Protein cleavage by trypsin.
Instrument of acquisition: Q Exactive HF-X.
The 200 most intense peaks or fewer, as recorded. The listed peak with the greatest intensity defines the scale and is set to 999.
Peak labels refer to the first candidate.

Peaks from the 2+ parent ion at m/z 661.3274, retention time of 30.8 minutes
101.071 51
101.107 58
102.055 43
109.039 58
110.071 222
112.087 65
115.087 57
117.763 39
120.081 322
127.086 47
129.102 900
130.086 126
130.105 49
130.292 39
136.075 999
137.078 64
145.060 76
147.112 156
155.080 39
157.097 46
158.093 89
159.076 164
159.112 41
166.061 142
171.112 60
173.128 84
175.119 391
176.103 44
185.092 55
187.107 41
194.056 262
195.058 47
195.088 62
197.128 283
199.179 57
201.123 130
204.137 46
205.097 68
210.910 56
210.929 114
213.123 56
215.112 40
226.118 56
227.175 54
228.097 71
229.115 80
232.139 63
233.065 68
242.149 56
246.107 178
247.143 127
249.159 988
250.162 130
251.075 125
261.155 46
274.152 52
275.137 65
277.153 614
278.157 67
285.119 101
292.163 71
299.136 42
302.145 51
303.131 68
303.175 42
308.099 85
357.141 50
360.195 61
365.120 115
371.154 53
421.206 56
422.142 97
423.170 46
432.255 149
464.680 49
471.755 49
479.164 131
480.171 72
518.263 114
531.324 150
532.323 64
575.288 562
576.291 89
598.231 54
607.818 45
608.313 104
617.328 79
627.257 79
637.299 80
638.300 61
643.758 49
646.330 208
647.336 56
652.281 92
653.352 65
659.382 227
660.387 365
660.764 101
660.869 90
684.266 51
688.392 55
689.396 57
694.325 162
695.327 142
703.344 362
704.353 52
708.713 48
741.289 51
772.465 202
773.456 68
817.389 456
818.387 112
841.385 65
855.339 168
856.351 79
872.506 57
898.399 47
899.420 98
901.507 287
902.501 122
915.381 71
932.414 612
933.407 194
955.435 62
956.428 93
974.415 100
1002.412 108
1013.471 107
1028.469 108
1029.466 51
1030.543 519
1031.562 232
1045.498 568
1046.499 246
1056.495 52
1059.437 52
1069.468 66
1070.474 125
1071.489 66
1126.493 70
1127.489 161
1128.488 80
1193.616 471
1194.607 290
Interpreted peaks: [(175.119, "y1"), (303.175, "y2"), (360.195, "y3"), (518.263, "y5"), (575.288, "y6"), (646.330, "y7"), (703.344, "y8"), (817.389, "y9"), (932.414, "y10"), (1045.498, "y11"), (277.153, "b2"), (158.093, "y1-NH3"), (915.381, "y10-NH3"), (1028.469, "y11-NH3"), (249.159, "a2"), (101.071, "immonium Q"), (112.087, "immonium R-NH3"), (136.075, "immonium Y"), (137.078, "immonium Y isotope"), (250.162, "a2 isotope"), (278.157, "b2 isotope"), (576.291, "y6 isotope"), (647.336, "y7 isotope"), (704.353, "y8 isotope"), (818.387, "y9 isotope"), (1029.466, "y11-NH3 isotope"), (1046.499, "y11 isotope")]
Proposed peptide: YLLDNGAGGTGQR (very high, 99%)
Modified residues: none
Molecular formula: C55H88N18O20
Mass error: -1.5 ppm
Explained intensity: 36%
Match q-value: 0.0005
Measured neutral mass: 1320.640 Da
Order taken from the database: Y1-L2, G9-T10